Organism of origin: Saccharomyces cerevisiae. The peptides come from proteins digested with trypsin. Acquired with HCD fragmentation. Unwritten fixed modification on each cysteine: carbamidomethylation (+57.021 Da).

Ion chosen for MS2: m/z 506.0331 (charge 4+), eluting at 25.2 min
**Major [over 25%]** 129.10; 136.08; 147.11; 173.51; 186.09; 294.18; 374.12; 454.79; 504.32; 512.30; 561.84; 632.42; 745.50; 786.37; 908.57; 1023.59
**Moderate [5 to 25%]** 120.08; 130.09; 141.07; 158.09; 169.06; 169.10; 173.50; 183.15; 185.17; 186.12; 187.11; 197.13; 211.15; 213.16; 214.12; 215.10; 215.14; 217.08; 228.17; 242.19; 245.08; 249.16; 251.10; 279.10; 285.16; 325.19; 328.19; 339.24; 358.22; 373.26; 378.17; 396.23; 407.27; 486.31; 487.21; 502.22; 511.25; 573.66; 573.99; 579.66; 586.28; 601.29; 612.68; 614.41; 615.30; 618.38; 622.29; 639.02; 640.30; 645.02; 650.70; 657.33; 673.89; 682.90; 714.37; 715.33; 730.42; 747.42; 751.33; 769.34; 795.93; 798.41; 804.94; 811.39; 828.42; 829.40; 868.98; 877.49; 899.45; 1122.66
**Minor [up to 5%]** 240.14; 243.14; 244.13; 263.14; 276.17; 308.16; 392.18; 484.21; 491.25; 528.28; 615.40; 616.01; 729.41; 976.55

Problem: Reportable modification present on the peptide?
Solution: Modifications to report: none.

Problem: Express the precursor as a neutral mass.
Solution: 2020.103 Da, where the mass equals 4 times (m/z − 1.00728).

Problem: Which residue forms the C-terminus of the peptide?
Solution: Lysine, symbol K.

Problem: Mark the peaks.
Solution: 147.11 -> y1 | 294.18 -> y2 | 407.27 -> y3 | 504.32 -> y4 | 632.42 -> y5 | 745.50 -> y6 | 373.26 -> y6(2+) | 908.57 -> y7 | 454.79 -> y7(2+) | 1023.59 -> y8 | 512.30 -> y8(2+) | 1122.66 -> y9 | 561.84 -> y9(2+) | 618.38 -> y10(2+) | 682.90 -> y11(2+) | 747.42 -> y12(2+) | 804.94 -> y13(2+) | 868.98 -> y14(2+) | 579.66 -> y14(3+) | 612.68 -> y15(3+) | 650.70 -> y16(3+) | 186.09 -> b2 | 285.16 -> b3 | 528.28 -> b5 | 657.33 -> b6 | 786.37 -> b7 | 899.45 -> b8 | 129.10 -> y1-H2O | 130.09 -> y1-NH3 | 276.17 -> y2-H2O | 486.31 -> y4-H2O | 673.89 -> y11-H2O(2+) | 795.93 -> y13-H2O(2+) | 169.06 -> b2-NH3 | 396.23 -> b4-NH3 | 511.25 -> b5-NH3 | 640.30 -> b6-NH3 | 769.34 -> b7-NH3 | 491.25 -> b9-NH3(2+) | 158.09 -> a2 | 183.15 -> int PL-CO | 185.17 -> int IV-CO | 186.12 -> int NV-CO | 187.11 -> int VD-CO | 211.15 -> int PL | 213.16 -> int IV | 214.12 -> int NV | 215.10 -> int VD | 215.14 -> int EI-CO | 217.08 -> int DE-CO | 228.17 -> int VK | 242.19 -> int IK | 243.14 -> int EI | 244.13 -> int KD | 245.08 -> int DE | 251.10 -> int DY-CO | 279.10 -> int DY | 328.19 -> int IVD | 339.24 -> int IKP | 358.22 -> int PLF | 374.12 -> int DEE | 378.17 -> int VDY | 392.18 -> int DYI | 487.21 -> int DEEI | 502.22 -> int KDEE | 120.08 -> immonium F | 136.08 -> immonium Y

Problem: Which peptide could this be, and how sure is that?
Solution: ANVKDEEIVDYIKPLFK
Chance of being right: 0.99

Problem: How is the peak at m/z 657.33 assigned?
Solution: Ion b6 is the peak at m/z 657.33: the first 6 residues (ANVKDE), charge 1+.

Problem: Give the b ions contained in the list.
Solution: b2, b3, b5, b6, b7 and b8.

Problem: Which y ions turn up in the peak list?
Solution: y1, y2, y3, y4, y5, y6, y7, y8, y9, y10, y11, y12, y13, y14, y15 and y16.